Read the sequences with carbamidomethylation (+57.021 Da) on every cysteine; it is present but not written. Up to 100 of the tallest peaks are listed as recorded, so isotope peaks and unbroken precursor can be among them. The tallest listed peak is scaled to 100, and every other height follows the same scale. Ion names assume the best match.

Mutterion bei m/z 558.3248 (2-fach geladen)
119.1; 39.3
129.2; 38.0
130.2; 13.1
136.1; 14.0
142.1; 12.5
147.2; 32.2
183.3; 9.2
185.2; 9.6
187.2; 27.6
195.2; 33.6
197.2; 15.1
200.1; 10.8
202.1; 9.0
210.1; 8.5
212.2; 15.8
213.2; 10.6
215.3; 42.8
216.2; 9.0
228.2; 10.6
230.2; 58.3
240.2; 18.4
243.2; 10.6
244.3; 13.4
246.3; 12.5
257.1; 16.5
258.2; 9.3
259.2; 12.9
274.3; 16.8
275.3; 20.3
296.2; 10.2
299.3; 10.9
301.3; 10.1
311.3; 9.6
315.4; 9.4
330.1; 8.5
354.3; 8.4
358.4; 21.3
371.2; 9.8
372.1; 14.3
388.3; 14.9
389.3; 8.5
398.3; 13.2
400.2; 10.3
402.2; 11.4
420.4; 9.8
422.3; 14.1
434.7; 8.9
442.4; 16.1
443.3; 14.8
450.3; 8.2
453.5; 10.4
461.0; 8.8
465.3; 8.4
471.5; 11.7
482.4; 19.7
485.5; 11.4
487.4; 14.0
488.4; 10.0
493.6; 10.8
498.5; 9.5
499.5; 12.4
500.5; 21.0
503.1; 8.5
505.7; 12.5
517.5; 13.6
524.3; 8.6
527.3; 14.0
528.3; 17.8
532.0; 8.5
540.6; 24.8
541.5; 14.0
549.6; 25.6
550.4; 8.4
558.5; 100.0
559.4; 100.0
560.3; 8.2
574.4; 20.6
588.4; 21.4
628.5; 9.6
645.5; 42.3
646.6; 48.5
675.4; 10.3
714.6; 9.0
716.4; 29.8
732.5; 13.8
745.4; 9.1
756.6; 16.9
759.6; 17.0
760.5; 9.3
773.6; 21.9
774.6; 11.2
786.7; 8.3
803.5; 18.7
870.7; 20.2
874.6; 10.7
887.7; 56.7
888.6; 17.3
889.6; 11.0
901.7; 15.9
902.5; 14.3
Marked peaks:
y1 +K: 147.2
y2 +V: 246.3
y4 +LQ: 487.4
y5 +S: 574.4
y6 +A: 645.5
y7 +Q: 773.6
y8 +Q: 901.7
b2 +LT: 215.3
b4 +QQ: 471.5
b8: 870.7
y1-H2O: 129.2
y6-NH3: 628.5
y7-NH3: 756.6
b2-H2O: 197.2
a2: 187.2
precursor-H2O++: 549.6
y7 M+1: 774.6
Likeliest peptide: LTQQASLQVK
Assignment confidence: 99%
Modifications: none
Chemical formula: C48H86N14O16
Theoretical neutral mass: 1114.6346 Da
Matched intensity: 21%
Bonds covered: 7 of 9
From protein: Uncharacterized protein (DR_0864, Q9RW05)
Position in protein: 87-96
Protein's organism: Deinococcus radiodurans
Precursor neutral mass: 1114.635 Da

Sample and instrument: The protease here was trypsin. Peptide fragmentation: HCD. Expect fragment mass errors of up to 0.5 m/z.